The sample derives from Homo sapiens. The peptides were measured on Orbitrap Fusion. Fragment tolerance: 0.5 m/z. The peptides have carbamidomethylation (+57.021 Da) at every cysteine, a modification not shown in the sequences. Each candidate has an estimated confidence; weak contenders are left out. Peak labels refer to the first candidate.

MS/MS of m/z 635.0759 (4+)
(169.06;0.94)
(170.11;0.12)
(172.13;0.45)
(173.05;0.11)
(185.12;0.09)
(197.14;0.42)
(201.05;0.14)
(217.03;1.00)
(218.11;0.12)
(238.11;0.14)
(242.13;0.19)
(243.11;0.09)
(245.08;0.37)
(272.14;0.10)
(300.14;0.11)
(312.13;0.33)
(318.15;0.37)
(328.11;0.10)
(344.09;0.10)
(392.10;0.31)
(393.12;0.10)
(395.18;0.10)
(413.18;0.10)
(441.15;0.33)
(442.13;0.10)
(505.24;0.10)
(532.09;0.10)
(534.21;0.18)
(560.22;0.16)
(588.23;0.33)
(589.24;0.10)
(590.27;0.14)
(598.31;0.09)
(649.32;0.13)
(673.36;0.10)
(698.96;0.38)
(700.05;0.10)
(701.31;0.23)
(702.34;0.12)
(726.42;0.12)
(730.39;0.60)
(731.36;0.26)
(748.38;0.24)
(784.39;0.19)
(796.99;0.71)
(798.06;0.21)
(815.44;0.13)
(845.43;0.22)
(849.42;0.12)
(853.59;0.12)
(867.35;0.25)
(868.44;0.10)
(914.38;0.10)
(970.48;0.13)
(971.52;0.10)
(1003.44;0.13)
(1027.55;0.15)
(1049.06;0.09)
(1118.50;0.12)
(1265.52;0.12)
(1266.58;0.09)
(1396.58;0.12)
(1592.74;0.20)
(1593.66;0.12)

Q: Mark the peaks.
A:
- a2, 217.03
- y13^2, 796.99
- y6, 730.39
- y11^2, 698.96
- y2, 318.15
- b2, 245.08
- b4, 441.15
- y6 isotope, 731.36
- y7, 867.35
- y12^2, 748.38
- b12-H2O^2, 701.31
- y13, 1592.74
- y4, 534.21
- y8, 1003.44
- y10, 1265.52
- y13 isotope, 1593.66
- y14^2, 853.59
- y11, 1396.58
- y7-H2O, 849.42
- y9, 1118.50
- y2-H2O, 300.14
- a4, 413.18
- y7 isotope, 868.44
- b4 isotope, 442.13
- y10 isotope, 1266.58
- y17^2, 1049.06

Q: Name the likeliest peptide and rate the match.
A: MLPVDEFLPVMFDK[Label:13C(6)15N(2)]HPVSEYK[Label:13C(6)15N(2)]
Probability: 99%
Other contenders: none in contention

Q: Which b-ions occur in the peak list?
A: b2 and b4.